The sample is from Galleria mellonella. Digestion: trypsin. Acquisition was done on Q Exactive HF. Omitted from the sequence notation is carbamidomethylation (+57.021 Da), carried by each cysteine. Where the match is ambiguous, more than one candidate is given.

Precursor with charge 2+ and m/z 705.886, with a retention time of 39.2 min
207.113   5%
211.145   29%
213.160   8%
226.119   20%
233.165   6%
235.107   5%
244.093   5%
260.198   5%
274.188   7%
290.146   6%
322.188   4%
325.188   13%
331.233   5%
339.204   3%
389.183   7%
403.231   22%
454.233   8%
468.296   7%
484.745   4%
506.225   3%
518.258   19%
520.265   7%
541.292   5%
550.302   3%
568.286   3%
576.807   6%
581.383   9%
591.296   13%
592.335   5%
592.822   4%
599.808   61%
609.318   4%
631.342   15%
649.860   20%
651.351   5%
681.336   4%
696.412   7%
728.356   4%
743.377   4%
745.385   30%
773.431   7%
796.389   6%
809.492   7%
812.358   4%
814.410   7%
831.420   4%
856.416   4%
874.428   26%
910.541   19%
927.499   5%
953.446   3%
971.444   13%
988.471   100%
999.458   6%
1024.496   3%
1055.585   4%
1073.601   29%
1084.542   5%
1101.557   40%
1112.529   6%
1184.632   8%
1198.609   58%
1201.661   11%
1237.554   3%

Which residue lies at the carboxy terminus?
R = arginine.

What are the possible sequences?
LVPLNENLDIDR (99%)

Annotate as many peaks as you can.
internal-PL at 211.145; b2 at 213.160; internal-NE at 244.093; y2 at 290.146; internal-PLN at 325.188; y3 at 403.231; internal-PLNE at 454.233; y4 at 518.258; y10-NH3 2+ at 591.296; y10 2+ at 599.808; y5 at 631.342; y6-NH3 at 728.356; y6 at 745.385; y7-H2O at 856.416; y7 at 874.428; y8-NH3 at 971.444; y8 at 988.471; y9 at 1101.557; y10 at 1198.609

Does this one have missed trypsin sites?
Count: 0.

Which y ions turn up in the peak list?
y2, y3, y4, y5, y6, y7, y8, y9 and y10.

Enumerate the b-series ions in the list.
b2.